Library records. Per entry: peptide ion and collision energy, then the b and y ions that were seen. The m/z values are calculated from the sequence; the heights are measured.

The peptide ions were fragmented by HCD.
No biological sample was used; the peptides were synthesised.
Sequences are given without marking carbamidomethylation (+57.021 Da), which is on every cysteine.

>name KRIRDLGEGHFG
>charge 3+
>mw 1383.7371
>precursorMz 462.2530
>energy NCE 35
|Peak|ProductMz|intensity|Ion|
|---:|---:|---:|---:|
|1|223.108|8145|y2|
|2|277.698|389|b4 2+|
|3|285.203|189|b2|
|4|302.130|24|y6 2+|
|5|335.211|2600|b5 2+|
|6|360.167|270|y3|
|7|391.753|140|b6 2+|
|8|398.287|28|b3|
|9|417.188|162|y4|
|10|420.264|225|b7 2+|
|11|484.785|1229|b8 2+|
|12|494.236|257|y9 2+|
|13|513.296|7090|b9 2+|
|14|546.231|45|y5|
|15|554.389|58|b4|
|16|581.826|10000|b10 2+|
|17|603.252|146|y6|
|18|628.828|32|y11 2+|
|19|669.415|176|b5|
|20|716.336|98|y7|
|21|831.363|20|y8|
|22|968.564|15|b8|
|23|1025.585|35|b9|
END

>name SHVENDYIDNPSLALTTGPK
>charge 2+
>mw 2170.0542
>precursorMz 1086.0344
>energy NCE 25
|Peak|ProductMz|intensity|Ion|
|---:|---:|---:|---:|
|1|147.113|1556|y1|
|2|225.098|7280|b2|
|3|244.166|5220|y2|
|4|301.187|8740|y3|
|5|324.167|7671|b3|
|6|402.235|10000|y4|
|7|453.209|3044|b4|
|8|567.252|3430|b5|
|9|682.279|4619|b6|
|10|687.404|1993|y7|
|11|845.342|3193|b7|
|12|958.427|5513|b8|
|13|984.572|7373|y10|
|14|1042.518|2581|y19 2+|
|15|1073.453|5112|b9|
|16|1098.615|5894|y11|
|17|1187.496|4910|b10|
|18|1213.642|7407|y12|
|19|1326.726|3335|y13|
|20|1489.790|3657|y14|
|21|1847.902|3323|y17|
END

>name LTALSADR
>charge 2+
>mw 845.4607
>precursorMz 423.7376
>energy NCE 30
|Peak|ProductMz|intensity|Ion|
|---:|---:|---:|---:|
|1|175.119|1160|y1|
|2|215.139|2343|b2|
|3|281.153|273|y5 2+|
|4|286.176|291|b3|
|5|290.146|172|y2|
|6|361.183|634|y3|
|7|367.196|350|y7 2+|
|8|448.215|4250|y4|
|9|561.299|3611|y5|
|10|632.336|10000|y6|
|11|733.384|3467|y7|
END

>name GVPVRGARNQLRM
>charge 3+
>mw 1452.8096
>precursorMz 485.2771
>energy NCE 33
|Peak|ProductMz|intensity|Ion|
|---:|---:|---:|---:|
|1|150.058|1671|y1|
|2|157.097|4213|b2|
|3|306.159|617|y2|
|4|319.193|652|b7 2+|
|5|397.243|2910|b8 2+|
|6|419.243|3052|y3|
|7|454.265|788|b9 2+|
|8|473.256|3617|y8 2+|
|9|509.319|662|b5|
|10|518.294|1616|b10 2+|
|11|547.302|962|y4|
|12|551.307|509|y9 2+|
|13|566.341|4126|b6|
|14|574.836|4418|b11 2+|
|15|600.841|510|y10 2+|
|16|649.367|10000|y11 2+|
|17|661.345|1926|y5|
END

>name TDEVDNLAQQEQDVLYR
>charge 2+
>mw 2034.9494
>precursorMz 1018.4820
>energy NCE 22
|Peak|ProductMz|intensity|Ion|
|---:|---:|---:|---:|
|1|175.119|2239|y1|
|2|217.082|355|b2|
|3|338.182|3652|y2|
|4|346.124|1456|b3|
|5|445.193|1348|b4|
|6|451.266|6182|y3|
|7|550.335|1255|y4|
|8|560.220|1321|b5|
|9|665.362|1813|y5|
|10|674.263|825|b6|
|11|738.876|267|y12 2+|
|12|787.347|4177|b7|
|13|793.420|2050|y6|
|14|796.389|551|y13 2+|
|15|845.923|1089|y14 2+|
|16|858.384|2111|b8|
|17|910.445|1088|y15 2+|
|18|922.463|3323|y7|
|19|986.443|1469|b9|
|20|1050.521|5029|y8|
|21|1114.501|1426|b10|
|22|1178.580|6162|y9|
|23|1243.544|897|b11|
|24|1249.617|10000|y10|
|25|1362.701|1719|y11|
|26|1371.602|620|b12|
|27|1476.744|1434|y12|
|28|1486.629|564|b13|
|29|1585.698|1930|b14|
|30|1591.771|2174|y13|
|31|1690.839|179|y14|
|32|1698.782|771|b15|
|33|1861.845|445|b16|
END

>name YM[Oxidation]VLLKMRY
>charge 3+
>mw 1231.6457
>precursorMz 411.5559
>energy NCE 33
|Peak|ProductMz|intensity|Ion|
|---:|---:|---:|---:|
|1|182.081|1166|y1|
|2|235.115|147|y3 2+|
|3|299.163|743|y4 2+|
|4|311.106|3308|b2|
|5|338.182|1355|y2|
|6|355.705|971|y5 2+|
|7|410.174|2988|b3|
|8|412.247|2048|y6 2+|
|9|461.781|1450|y7 2+|
|10|469.223|10000|y3|
|11|523.258|389|b4|
|12|535.298|2341|y8 2+|
|13|597.318|9492|y4|
|14|710.402|8481|y5|
|15|823.486|6445|y6|
|16|922.554|526|y7|
END

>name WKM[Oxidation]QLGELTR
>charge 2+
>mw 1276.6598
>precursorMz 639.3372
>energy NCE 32
|Peak|ProductMz|intensity|Ion|
|---:|---:|---:|---:|
|1|175.119|6680|y1|
|2|315.182|3513|b2|
|3|389.251|1608|y3|
|4|546.298|5273|y9 2+|
|5|575.315|6094|y5|
|6|688.399|4207|y6|
|7|816.457|4934|y7|
|8|963.493|10000|y8|
END

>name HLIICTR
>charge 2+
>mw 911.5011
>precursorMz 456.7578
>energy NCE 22
|Peak|ProductMz|intensity|Ion|
|---:|---:|---:|---:|
|1|175.119|385|y1|
|2|251.150|7178|b2|
|3|276.167|60|y2|
|4|364.234|1193|b3|
|5|388.228|59|y6 2+|
|6|436.197|446|y3|
|7|477.318|285|b4|
|8|549.281|2466|y4|
|9|637.349|64|b5|
|10|662.365|10000|y5|
|11|775.449|3193|y6|
END

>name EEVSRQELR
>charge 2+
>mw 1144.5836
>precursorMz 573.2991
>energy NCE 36
|Peak|ProductMz|intensity|Ion|
|---:|---:|---:|---:|
|1|175.119|5039|y1|
|2|259.092|3416|b2|
|3|288.203|10000|y2|
|4|351.206|304|y5 2+|
|5|358.161|272|b3|
|6|394.722|410|y6 2+|
|7|417.246|742|y3|
|8|429.701|39|b7 2+|
|9|444.257|3887|y7 2+|
|10|445.193|27|b4|
|11|508.778|2467|y8 2+|
|12|545.304|2130|y4|
|13|601.294|976|b5|
|14|729.353|737|b6|
|15|788.437|133|y6|
|16|858.395|5874|b7|
|17|887.506|79|y7|
|18|971.479|1224|b8|
END

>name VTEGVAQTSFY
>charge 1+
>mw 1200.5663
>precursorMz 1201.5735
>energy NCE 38
|Peak|ProductMz|intensity|Ion|
|---:|---:|---:|---:|
|1|182.081|845|y1|
|2|201.123|4971|b2|
|3|329.150|2671|y2|
|4|330.166|797|b3|
|5|387.187|10000|b4|
|6|416.182|278|y3|
|7|486.256|1602|b5|
|8|557.293|719|b6|
|9|685.352|161|b7|
END

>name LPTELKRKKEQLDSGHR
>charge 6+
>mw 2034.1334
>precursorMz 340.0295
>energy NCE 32
|Peak|ProductMz|intensity|Ion|
|---:|---:|---:|---:|
|1|156.593|3450|y2 2+|
|2|175.119|8867|y1|
|3|185.103|1583|y3 2+|
|4|211.144|227|b2|
|5|228.619|4021|y4 2+|
|6|286.133|1212|y5 2+|
|7|312.178|4673|y2|
|8|342.675|437|y6 2+|
|9|369.199|5889|y3|
|10|451.273|168|b11 3+|
|11|456.231|10000|y4|
|12|494.615|651|y12 3+|
|13|527.310|666|b13 3+|
|14|532.309|2402|y13 3+|
|15|554.318|489|b5|
|16|571.258|6763|y5|
|17|575.324|1045|y14 3+|
|18|575.328|1045|b15 3+|
|19|677.371|490|y11 2+|
|20|684.342|1313|y6|
|21|741.418|168|y12 2+|
|22|812.401|318|y7|
|23|941.444|156|y8|
END